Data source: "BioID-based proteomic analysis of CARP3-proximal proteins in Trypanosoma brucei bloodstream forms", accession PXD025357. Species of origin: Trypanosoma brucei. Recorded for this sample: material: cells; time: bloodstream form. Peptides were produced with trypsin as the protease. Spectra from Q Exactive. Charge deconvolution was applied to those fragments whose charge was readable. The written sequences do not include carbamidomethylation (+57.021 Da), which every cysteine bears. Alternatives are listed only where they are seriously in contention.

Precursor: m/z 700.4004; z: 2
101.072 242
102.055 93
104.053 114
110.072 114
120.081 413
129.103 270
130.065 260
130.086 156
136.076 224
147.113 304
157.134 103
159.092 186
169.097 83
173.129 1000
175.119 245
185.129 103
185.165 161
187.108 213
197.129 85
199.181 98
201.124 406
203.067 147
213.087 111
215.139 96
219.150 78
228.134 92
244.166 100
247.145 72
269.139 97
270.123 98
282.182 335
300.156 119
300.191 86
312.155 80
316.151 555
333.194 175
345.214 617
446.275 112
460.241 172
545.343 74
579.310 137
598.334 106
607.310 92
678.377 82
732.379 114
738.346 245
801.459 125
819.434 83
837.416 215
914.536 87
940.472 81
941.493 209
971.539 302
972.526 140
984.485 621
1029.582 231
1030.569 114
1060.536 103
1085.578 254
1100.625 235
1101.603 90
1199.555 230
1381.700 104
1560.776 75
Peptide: VSLADLQQVIWK (almost certain)
Mods: none
Monoisotopic mass: 1398.7871 Da
Precursor mass error: -0.6 ppm
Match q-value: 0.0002
Protein match: Threonylcarbamoyl-AMP synthase (Tb11.01.0620, Q384E0)
Position in protein: 201-212
Taxon: Trypanosoma brucei
Annotated peaks:
| m/z | ion |
|---|---|
| 147.11 | y_1 +K |
| 333.19 | y_2 +W |
| 446.28 | y_3 +I |
| 545.34 | y_4 +V |
| 801.46 | y_6 +QQ |
| 914.54 | y_7 +L |
| 1029.58 | y_8 +D |
| 1100.63 | y_9 +A |
| 187.11 | b_2 +VS |
| 300.19 | b_3 +L |
| 129.10 | y_1-H2O |
| 130.09 | y_1-NH3 |
| 598.33 | y_10-H2O^2 |
| 169.10 | b_2-H2O |
| 282.18 | b_3-H2O |
| 300.16 | int. LAD |
| 101.07 | Imm-Q |
| 159.09 | Imm-W |